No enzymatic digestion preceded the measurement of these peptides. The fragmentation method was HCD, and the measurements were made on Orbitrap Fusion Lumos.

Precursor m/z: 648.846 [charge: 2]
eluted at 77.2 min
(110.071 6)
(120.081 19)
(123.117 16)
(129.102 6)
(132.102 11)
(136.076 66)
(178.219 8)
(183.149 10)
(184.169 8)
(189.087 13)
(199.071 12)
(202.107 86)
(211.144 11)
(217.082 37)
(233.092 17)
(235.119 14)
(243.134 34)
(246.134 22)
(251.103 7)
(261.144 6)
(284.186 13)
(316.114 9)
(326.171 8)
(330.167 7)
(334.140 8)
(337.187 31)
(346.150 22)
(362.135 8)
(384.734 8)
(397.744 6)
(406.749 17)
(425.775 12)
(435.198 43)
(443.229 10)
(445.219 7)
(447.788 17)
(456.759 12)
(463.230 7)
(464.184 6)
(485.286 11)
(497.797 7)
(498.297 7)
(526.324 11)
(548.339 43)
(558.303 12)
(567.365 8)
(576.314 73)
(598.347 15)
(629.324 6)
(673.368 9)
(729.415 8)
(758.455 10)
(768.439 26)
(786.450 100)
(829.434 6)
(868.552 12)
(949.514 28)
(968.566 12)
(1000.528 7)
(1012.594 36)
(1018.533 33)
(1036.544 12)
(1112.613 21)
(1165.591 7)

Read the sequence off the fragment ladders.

The precursor at m/z 648.846 with charge 2+ has a neutral mass of 1295.677 Da.

We read the b series from the N-terminus, starting from a proton (1.007):
b2 235.119: +234.112 = a gap that may be A + Y, or F + S, or H + P (this step gives no order)
b4 463.230: +228.111 = a gap that may be D + L/I, or E + V, or M + P (this step gives no order)
b5 576.314: +113.084 = L/I
b6 673.368: +97.054 = P
b7 786.450: +113.082 = L/I
b8 949.514: +163.064 = Y
b9 1036.544: +87.030 = S
b10 1165.591: +129.047 = E
From the last b ion to the whole peptide (MH+ - H2O): 113.08 = L/I

Partial sequence: {234.112}{228.111}LPLYSEL. L stands for leucine or isoleucine, which have the same mass.

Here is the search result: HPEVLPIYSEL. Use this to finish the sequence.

234.112 Da is HP, whose residues add up to 234.112.
228.111 Da is EV, whose residues add up to 228.111.
Peptide mass: 1295.676 Da (calculated).

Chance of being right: 99%
Peak assignments:
H immonium	110.071
y1	132.102
Y immonium	136.076
internal LP-CO	183.149
internal SE-CO	189.087
internal SE-H2O	199.071
internal LP	211.144
internal SE	217.082
internal YS-H2O	233.092
b2	235.119
y2-H2O	243.134
internal YS	251.103
y2	261.144
internal PEV	326.171
y3-H2O	330.167
b6(2+)	337.187
b3-H2O	346.150
b4-H2O	445.219
b4	463.230
b5-H2O	558.303
b5	576.314
b6	673.368
a7	758.455
b7-H2O	768.439
b7	786.450
b8	949.514
b9-H2O	1018.533
b9	1036.544
b10	1165.591